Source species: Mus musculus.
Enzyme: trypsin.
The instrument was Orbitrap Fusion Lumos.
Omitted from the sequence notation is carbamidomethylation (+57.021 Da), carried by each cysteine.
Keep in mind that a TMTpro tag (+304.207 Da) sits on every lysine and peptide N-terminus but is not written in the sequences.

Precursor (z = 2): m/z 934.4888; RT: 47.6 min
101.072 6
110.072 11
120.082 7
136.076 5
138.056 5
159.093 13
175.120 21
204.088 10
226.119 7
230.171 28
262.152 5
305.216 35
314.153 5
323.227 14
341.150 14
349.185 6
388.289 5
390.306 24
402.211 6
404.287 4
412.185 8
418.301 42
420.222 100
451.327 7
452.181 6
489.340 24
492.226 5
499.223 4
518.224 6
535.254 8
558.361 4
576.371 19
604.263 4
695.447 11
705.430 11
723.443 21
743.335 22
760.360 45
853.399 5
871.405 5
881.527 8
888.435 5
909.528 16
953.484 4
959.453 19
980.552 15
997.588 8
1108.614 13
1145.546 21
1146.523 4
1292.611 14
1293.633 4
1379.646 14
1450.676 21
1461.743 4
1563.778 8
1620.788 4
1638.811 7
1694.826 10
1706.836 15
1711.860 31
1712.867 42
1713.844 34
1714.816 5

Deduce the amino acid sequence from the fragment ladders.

Precursor m/z = 934.4888, charge = 2+, neutral mass = 1866.963 Da.

Starting from water plus a proton (19.018), the y series reads from the C-terminus:
y1 175.120: +156.102 = R
y2 262.152: +87.032 = S
y3 349.185: +87.033 = S
y4 420.222: +71.037 = A
y5 535.254: +115.032 = D
y7 760.360: +225.106 = a gap that may be P + Q (this step gives no order)
y8 888.435: +128.075 = Q
y9 959.453: +71.018 = A
y10 1145.546: +186.093 = W
y11 1292.611: +147.065 = F
y12 1379.646: +87.035 = S
y13 1450.676: +71.030 = A
From the end of the y ladder to the whole peptide (MH+): 417.29 = L/I with the terminal +304.21

For the b series, read from the N-terminus and start from a proton (1.007):
b1 418.301: +417.294 = L/I with the terminal +304.21
b2 489.340: +71.039 = A
b3 576.371: +87.031 = S
b4 723.443: +147.072 = F
b5 909.528: +186.085 = W
b6 980.552: +71.024 = A
b7 1108.614: +128.062 = Q

Combined: LASFWAQ[225.106 Da]DASSR. These steps give only the mass of each gap. Leu and Ile weigh the same, so both are written L.

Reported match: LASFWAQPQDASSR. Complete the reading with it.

PQ accounts for the 225.106 gap (calc. 225.111).
Total: 1866.955 Da calculated, 1866.963 Da from the precursor.

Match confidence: very strong, 99%
Fragment assignments: 101.072 is Q immonium, 120.082 is F immonium, 159.093 is W immonium, 175.120 is y(1), 226.119 is internal QP, 262.152 is y(2), 305.216 is intact tag, 341.150 is internal PQD, 349.185 is y(3), 390.306 is a(1), 402.211 is y(4)-H2O, 412.185 is internal PQDA, 418.301 is b(1), 420.222 is y(4), 489.340 is b(2), 492.226 is internal ASFW, 518.224 is y(5)-NH3, 535.254 is y(5), 558.361 is b(3)-H2O, 576.371 is b(3), 695.447 is a(4), 705.430 is b(4)-H2O, 723.443 is b(4), 743.335 is y(7)-NH3, 760.360 is y(7), 871.405 is y(8)-NH3, 881.527 is a(5), 888.435 is y(8), 909.528 is b(5), 959.453 is y(9), 980.552 is b(6), 1108.614 is b(7), 1145.546 is y(10), 1292.611 is y(11), 1379.646 is y(12), 1450.676 is y(13)